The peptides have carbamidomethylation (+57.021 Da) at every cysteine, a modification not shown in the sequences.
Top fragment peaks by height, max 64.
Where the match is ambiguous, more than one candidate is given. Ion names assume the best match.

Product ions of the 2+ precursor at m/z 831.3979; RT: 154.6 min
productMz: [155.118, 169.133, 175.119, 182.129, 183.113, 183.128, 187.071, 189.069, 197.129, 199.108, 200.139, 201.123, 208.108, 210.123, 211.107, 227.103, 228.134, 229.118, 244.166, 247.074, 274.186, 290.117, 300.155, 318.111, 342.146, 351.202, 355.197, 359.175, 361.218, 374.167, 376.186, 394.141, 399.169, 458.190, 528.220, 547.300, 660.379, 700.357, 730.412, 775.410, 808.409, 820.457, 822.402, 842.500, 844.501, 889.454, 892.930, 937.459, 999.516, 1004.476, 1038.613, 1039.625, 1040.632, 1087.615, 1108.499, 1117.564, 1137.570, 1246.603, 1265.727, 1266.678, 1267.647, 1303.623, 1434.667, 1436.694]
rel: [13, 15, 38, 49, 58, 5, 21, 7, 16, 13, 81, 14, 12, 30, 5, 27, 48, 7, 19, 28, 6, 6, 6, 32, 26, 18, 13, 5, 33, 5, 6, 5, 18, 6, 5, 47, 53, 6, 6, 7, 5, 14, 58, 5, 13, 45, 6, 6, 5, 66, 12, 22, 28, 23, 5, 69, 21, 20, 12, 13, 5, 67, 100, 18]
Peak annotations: y1 = 175.119, y2 = 274.186, y3 = 361.218, y4 = 547.300, y5 = 660.379, y6 = 775.410, y7 = 889.454, y8 = 1004.476, y9 = 1117.564, y10 = 1246.603, y11 = 1303.623, y12 = 1434.667, b2 = 228.134, b3 = 359.175, b2-H2O = 210.123, b2-NH3 = 211.107, b3-NH3 = 342.146, b4-NH3 = 399.169, a2 = 200.139, p-H2O++ = 822.402, int(GE) = 187.071, int(MG) = 189.069, int(LD-CO) = 201.123, int(LD) = 229.118, int(GEL) = 300.155, int(MGE) = 318.111, int(LDND) = 458.190
Putative peptide: QVMGELDNDIWSVR
Conf.: 0.99
Formula: C71H112N20O24S; Precursor mass error: -4.0 ppm; Matched intensity: 63%; Cleavages seen: 12 of 13; Precursor neutral mass: 1660.781 Da; Residues whose order the peaks leave open: Q1-V2

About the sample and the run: The analysed material came from Pseudomonas aeruginosa PAO1. Conditions of this sample: material: cells; medium: M9 minimal medium; time: 16 h (mid-log phase). The protease here was trypsin. Instrument used: Q Exactive.